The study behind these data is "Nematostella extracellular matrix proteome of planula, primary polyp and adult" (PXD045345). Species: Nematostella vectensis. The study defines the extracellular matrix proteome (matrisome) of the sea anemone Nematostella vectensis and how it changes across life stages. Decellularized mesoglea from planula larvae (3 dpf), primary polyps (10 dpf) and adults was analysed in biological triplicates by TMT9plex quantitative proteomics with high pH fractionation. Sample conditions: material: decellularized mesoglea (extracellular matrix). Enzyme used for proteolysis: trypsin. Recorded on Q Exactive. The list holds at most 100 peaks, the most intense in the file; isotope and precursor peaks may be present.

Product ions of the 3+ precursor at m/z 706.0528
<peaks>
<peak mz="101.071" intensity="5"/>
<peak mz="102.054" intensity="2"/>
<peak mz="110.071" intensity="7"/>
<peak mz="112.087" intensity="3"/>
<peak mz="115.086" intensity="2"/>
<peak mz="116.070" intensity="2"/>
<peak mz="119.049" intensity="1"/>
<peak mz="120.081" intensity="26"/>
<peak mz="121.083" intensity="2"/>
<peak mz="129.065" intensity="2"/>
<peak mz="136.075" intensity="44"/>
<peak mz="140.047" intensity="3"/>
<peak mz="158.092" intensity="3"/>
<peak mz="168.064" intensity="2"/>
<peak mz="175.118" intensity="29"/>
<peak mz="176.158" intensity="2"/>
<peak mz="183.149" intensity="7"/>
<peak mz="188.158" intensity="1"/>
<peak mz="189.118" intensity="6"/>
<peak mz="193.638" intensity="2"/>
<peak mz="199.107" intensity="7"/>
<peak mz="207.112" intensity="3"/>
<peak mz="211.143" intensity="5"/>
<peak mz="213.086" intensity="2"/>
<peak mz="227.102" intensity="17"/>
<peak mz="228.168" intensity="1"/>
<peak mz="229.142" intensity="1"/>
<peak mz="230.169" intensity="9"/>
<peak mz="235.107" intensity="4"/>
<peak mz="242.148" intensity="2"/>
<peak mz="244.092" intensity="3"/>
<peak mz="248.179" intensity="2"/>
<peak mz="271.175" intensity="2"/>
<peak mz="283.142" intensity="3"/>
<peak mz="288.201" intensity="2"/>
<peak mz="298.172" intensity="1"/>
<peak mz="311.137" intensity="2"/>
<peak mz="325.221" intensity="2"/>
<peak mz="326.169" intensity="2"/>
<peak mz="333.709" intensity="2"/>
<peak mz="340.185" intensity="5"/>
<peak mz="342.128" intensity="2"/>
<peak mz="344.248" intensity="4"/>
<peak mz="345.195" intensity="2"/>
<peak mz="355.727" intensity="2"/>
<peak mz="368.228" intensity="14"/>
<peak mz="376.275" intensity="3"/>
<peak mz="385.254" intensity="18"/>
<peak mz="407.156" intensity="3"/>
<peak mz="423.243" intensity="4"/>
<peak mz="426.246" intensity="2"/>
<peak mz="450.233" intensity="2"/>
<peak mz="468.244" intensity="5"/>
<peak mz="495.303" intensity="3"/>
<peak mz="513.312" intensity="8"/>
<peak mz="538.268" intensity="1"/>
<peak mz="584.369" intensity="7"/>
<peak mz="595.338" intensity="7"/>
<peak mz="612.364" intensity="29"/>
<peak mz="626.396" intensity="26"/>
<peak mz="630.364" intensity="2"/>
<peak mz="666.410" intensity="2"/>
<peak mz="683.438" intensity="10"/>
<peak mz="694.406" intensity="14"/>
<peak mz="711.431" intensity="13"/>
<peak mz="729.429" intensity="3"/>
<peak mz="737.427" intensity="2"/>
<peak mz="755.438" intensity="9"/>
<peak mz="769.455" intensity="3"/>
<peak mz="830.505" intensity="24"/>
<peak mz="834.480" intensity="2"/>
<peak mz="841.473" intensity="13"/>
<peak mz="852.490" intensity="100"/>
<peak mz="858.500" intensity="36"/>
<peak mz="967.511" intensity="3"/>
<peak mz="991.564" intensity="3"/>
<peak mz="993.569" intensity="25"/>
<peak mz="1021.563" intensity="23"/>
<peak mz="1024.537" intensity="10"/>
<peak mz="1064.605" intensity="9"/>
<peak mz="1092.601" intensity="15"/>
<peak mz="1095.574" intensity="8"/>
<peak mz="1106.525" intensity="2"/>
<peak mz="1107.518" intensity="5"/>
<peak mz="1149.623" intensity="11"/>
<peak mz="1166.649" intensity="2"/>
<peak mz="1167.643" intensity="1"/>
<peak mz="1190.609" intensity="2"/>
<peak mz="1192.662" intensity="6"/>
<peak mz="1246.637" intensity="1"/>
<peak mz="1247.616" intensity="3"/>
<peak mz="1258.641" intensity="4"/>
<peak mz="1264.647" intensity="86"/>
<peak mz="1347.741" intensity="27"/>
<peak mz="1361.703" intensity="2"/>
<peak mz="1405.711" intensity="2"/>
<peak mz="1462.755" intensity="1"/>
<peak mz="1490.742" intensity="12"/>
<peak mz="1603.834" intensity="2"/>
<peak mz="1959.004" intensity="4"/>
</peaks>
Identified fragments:
y1	175.118
y2	288.201
y3	385.254
y4	513.312
y5	626.396
y6	755.438
y7	852.490
y8	967.511
y9	1024.537
y10	1095.574
y11	1258.641
y12	1405.711
b1^2+	193.638
b3	612.364
b4	711.431
b5	858.500
b6	1021.563
b7	1092.601
b8	1149.623
b9	1264.647
b10	1361.703
b11	1490.742
b12	1603.834
y1-17	158.092
y2-17	271.175
y3-17	368.228
y4-18	495.303
y6-18	737.427
y7-18	834.480
b3-17	595.338
b3-17^2+	298.172
b4-17	694.406
b5-17	841.473
b9-18	1246.637
b9-17	1247.616
a3	584.369
a4	683.438
a5	830.505
a6	993.569
a7	1064.605
a11	1462.755
internal-AG	129.065
internal-PI-28	183.149
internal-PE-28	199.107
internal-YA-28	207.112
internal-PI	211.143
internal-DP	213.086
internal-PE	227.102
internal-YA	235.107
internal-LQ	242.148
internal-AGD	244.092
internal-FY-28	283.142
internal-FY	311.137
internal-PEV	326.169
internal-PEL	340.185
internal-DPE	342.128
internal-YAGD	407.156
internal-PELQ	468.244
immonium Q	101.071
immonium E	102.054
immonium R-17	112.087
immonium F	120.081
immonium Y	136.075
tag ion	230.169
immonium F isotope	121.083
Match: (tmt)-RPEVFYAGDPELQPIR
Match probability: 99%
Not ruled out: none found
Monoisotopic mass: 2115.1316 Da | Precursor mass error: +2.4 ppm | Intensity explained: 87% | Bond coverage: 14 of 15 | From protein: Sphingomyelin phosphodiesterase 4 (NEMVEDRAFT_v1g243970, A7SAI1) | Location: 589-604 | Order taken from the database: P2-E3